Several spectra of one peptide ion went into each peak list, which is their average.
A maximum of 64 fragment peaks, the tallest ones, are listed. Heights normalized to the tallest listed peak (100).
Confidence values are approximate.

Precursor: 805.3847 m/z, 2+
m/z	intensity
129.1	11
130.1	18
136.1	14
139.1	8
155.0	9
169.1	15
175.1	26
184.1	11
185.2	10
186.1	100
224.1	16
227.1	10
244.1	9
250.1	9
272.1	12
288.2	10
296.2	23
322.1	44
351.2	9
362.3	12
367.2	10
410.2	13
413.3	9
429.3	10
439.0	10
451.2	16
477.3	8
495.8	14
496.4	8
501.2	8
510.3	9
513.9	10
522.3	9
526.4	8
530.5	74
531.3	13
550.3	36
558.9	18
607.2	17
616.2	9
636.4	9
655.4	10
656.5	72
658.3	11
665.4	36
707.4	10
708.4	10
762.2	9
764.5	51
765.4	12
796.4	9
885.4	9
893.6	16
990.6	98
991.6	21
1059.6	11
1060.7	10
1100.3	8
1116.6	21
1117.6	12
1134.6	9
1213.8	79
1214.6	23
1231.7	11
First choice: ANIPGS(ph)PEVDVYLR [99%]
PTMs: phosphorylation on S6; Elemental formula: C68H109N18O25P; Theoretical neutral mass: 1608.7549 Da; Bonds covered: 10 of 13; Residues the ladder does not order: A1-N2, P4-S6
Labelled peaks: 175.1 (y1) | 288.2 (y2) | 451.2 (y3) | 550.3 (y4) | 665.4 (y5) | 764.5 (y6) | 893.6 (y7) | 990.6 (y8) | 495.8 (y8++) | 656.5 (y11++) | 186.1 (b2) | 1059.6 (y9-H3PO4) | 530.5 (y9-H3PO4++) | 1116.6 (y10-H3PO4) | 1213.8 (y11-H3PO4) | 169.1 (b2-NH3) | 522.3 (b6-H3PO4) | 796.4 (p-H2O++) | 136.1 (immonium Y) | 765.4 (y6 13C) | 991.6 (y8 13C) | 1117.6 (y10-H3PO4 13C)

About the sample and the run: This sample is of Zea mays origin. Fragmented using HCD. The fragment scans are low resolution (about ±0.5 m/z).